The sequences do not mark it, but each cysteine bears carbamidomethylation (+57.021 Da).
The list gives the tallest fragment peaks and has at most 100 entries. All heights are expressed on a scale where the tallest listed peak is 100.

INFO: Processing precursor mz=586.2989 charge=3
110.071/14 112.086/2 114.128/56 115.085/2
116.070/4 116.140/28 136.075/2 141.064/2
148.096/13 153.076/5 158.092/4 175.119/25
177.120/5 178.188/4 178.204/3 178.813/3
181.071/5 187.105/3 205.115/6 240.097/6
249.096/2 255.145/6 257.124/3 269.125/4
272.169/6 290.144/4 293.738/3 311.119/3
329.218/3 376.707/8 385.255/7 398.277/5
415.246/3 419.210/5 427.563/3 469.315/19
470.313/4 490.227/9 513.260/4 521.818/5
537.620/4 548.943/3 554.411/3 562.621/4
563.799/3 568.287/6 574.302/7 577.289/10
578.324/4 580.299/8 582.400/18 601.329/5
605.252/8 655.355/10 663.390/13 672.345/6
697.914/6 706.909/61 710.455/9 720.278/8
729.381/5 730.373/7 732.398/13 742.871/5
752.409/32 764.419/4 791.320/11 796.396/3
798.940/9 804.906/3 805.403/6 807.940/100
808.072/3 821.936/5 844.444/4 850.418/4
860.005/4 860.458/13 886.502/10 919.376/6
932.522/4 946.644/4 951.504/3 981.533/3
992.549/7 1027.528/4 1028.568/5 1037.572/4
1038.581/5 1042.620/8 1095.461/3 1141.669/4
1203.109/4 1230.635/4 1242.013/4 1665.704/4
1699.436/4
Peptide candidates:
#1 K[Dimethyl]IQALQQQADDAEDR (prob. 0.80)
Neutral mass: 1755.875 Da
Peaks accounted for: R-NH3 immonium (112.086) | y1-NH3 (158.092) | y1 (175.119) | y2 (290.144) | b3 (398.277) | b4 (469.315) | y4 (490.227) | parent-H2O^3 (580.299) | b5 (582.400) | y5 (605.252) | b6 (710.455) | y6 (720.278) | y7 (791.320) | y8 (919.376)

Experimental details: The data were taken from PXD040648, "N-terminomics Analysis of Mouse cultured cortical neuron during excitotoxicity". Sample: Mus musculus. The study asks which neuronal proteins are proteolytically processed during glutamate-induced excitotoxicity, using N-terminomics (TAILS) on cultured mouse cortical neurons. Untreated neurons and neurons treated with 100 µM glutamate, with or without 20 µM calpeptin, for 30 or 240 min were differentially dimethyl-labelled and combined 1:1, in three biological replicates. These runs appear to be fractions of a calpeptin plus glutamate, 240 min, replicate 3 mix. The sample: strain: C57BL/6; material: primary cortical neurons (embryonic, 7 days in vitro); medium: neurobasal medium with B27; extract: N-terminal peptide enrichment (TAILS); fraction: fraction 1. Proteins were digested with trypsin. MS instrument: LTQ Orbitrap | fragmentation: HCD.